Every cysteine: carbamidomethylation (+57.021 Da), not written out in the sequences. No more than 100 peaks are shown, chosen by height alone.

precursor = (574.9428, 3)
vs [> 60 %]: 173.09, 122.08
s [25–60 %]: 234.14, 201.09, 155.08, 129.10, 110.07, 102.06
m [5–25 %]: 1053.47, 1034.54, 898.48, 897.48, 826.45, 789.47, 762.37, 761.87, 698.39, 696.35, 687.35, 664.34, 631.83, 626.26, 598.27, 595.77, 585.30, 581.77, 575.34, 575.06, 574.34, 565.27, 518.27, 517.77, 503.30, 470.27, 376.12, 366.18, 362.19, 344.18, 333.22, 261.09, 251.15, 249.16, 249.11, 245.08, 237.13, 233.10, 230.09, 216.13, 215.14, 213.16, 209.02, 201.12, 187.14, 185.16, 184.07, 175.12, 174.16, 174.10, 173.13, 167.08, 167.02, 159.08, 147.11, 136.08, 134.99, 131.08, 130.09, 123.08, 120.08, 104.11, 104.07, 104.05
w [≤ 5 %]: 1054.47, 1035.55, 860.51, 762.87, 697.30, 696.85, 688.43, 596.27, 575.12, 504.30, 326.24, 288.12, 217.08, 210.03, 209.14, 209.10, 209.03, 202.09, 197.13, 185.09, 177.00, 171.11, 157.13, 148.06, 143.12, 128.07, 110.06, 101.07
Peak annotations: 147.11 [y1 +K]; 234.14 [y2 +S]; 333.22 [y3 +V]; 470.27 [y4 +H]; 585.30 [y5 +D]; 826.45 [y7 +QL]; 897.48 [y8 +A]; 1034.54 [y9 +H]; 517.77 [y9++]; 631.83 [y11++ +DL]; 696.35 [y12++ +E]; 761.87 [y13++ +M]; 201.09 [b2 +AE]; 129.10 [y1-H2O]; 130.09 [y1-NH3]; 216.13 [y2-H2O]; 173.09 [a2]; 366.18 [internal DLH]; 376.12 [internal MED]; 101.07 [imm(Q)]; 102.06 [imm(E)]; 104.05 [imm(M)]; 110.07 [imm(H)]; 174.10 [a2 M+1]; 202.09 [b2 M+1]; 518.27 [y9++ M+1]; 696.85 [y12++ M+1]; 762.37 [y13++ M+1]; 762.87 [y13++ M+2]; 898.48 [y8 M+1]; 1035.55 [y9 M+1]
Likeliest peptide: AEMEDLHAQLDHVSK, 99%
PTMs: none | Theoretical neutral mass: 1721.8043 Da | Bonds covered: 11 of 14 | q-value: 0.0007 | Neutral mass: 1721.807 Da

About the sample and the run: The sample material stems from Macrostomum lignano. Experimental condition: strain: DV1. The proteins were cleaved with trypsin. The instrument was Q Exactive, and the fragmentation method was HCD.